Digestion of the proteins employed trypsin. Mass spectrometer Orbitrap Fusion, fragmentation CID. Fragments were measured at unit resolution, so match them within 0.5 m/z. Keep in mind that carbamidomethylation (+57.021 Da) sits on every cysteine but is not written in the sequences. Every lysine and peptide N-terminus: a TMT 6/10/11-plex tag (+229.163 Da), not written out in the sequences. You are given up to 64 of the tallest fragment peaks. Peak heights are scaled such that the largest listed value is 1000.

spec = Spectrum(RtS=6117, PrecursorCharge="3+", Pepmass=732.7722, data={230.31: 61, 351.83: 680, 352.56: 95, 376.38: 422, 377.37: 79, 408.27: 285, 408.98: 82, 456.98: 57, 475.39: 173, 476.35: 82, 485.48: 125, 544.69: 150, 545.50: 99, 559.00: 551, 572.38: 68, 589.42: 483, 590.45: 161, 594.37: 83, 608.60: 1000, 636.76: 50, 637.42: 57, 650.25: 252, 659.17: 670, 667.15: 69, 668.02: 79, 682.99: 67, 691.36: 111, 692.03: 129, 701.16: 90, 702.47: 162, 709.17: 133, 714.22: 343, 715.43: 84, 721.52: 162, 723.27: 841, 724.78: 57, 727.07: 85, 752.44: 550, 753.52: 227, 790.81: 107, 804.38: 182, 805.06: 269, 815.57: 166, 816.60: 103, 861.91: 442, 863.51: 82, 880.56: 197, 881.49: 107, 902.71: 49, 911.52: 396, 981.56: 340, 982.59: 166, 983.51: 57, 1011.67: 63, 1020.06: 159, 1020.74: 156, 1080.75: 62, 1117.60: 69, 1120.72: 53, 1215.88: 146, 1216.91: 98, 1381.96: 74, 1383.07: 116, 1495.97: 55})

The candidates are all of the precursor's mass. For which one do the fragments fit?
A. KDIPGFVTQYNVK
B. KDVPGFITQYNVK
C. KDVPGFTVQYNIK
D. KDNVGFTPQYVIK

Answer: A

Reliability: 99%
Fragment annotation: b7++ = 608.60, b9++ = 723.27, b2++ = 351.83, b8++ = 659.17, b6++ = 559.00, y4 = 752.44, y3 = 589.42, b11++ = 861.91, y1 = 376.38, b12++ = 911.52, b9-H2O++ = 714.22, y6 = 981.56, b3++ = 408.27, y4 iso1 = 753.52, y5 = 880.56, b10++ = 804.38, y2 = 475.39, b3 = 815.57, y6 iso1 = 982.59, b2 = 702.47, y3 iso1 = 590.45, b7 = 1215.88, b5++ = 485.48, y10++ = 691.36, y5 iso1 = 881.49, b3 iso1 = 816.60, b7 iso1 = 1216.91, precursor-H2O+++ = 727.07, y5-NH3 = 863.51, y1 iso1 = 377.37, y10 = 1381.96, y3-NH3 = 572.38, y7 = 1080.75, b4++ = 456.98